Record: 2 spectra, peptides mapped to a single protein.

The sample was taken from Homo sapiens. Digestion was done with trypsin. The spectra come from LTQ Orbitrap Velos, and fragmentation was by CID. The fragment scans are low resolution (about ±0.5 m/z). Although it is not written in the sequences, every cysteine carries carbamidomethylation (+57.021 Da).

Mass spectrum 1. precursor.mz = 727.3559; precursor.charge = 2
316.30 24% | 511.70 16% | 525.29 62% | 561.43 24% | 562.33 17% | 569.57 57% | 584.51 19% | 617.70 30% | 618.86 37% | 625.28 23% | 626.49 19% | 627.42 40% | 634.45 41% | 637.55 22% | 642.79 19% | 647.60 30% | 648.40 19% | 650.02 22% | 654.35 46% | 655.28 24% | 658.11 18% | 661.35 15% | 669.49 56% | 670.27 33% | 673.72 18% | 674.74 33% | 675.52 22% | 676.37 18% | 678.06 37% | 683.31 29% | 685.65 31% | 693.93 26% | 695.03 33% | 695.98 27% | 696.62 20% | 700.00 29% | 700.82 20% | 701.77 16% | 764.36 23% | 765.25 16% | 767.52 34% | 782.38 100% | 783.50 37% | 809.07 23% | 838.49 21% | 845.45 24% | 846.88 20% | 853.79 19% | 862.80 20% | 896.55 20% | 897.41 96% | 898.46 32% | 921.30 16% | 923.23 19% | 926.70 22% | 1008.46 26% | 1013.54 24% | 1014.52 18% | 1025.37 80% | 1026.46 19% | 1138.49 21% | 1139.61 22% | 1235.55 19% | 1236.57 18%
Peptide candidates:
1) DAELQDQEFGK(+8)R(+10) - 0.99
Marked peaks: {"y4": 525.29, "y5": 654.35, "y6": 782.38, "y7": 897.41, "y8": 1025.37, "y9": 1138.49, "y10(2+)": 634.45, "y6-18": 764.36, "y8-17": 1008.46, "y5 isotope": 655.28, "y6 isotope": 783.50, "y7 isotope": 898.46, "y8 isotope": 1026.46}

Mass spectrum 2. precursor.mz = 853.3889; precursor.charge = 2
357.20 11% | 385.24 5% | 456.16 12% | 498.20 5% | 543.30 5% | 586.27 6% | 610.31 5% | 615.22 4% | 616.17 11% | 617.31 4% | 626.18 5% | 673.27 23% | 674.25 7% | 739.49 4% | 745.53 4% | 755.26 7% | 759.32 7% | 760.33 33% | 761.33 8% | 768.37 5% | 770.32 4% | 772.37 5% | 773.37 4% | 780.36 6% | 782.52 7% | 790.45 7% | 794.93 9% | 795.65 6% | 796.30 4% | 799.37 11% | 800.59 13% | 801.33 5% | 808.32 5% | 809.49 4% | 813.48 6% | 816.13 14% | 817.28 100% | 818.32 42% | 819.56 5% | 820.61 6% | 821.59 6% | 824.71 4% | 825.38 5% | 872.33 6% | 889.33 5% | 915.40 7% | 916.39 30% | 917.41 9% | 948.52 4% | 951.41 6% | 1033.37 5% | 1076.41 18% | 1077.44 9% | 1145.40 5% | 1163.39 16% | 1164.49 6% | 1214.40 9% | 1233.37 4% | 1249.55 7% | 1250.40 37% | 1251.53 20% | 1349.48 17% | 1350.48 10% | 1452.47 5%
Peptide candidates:
1) NLEVSSCVGSGGSSEAR(+10) - 0.99
Marked peaks: {"y3": 385.24, "y6": 616.17, "y7": 673.27, "y8": 760.33, "y9": 817.28, "y10": 916.39, "y11": 1076.41, "y12": 1163.39, "y13": 1250.40, "y14": 1349.48, "y16(2+)": 796.30, "b3": 357.20, "b4": 456.16, "b5": 543.30, "b8": 889.33, "b10": 1033.37, "y9-18": 799.37, "y12-18": 1145.40, "y13-17": 1233.37, "b7-18": 772.37, "b8-17": 872.33, "y6 isotope": 617.31, "y7 isotope": 674.25, "y8 isotope": 761.33, "y9 isotope": 818.32, "y10 isotope": 917.41, "y11 isotope": 1077.44, "y12 isotope": 1164.49, "y13 isotope": 1251.53, "y14 isotope": 1350.48}

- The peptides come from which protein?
  182 kDa tankyrase-1-binding protein (TNKS1BP1, Q9C0C2).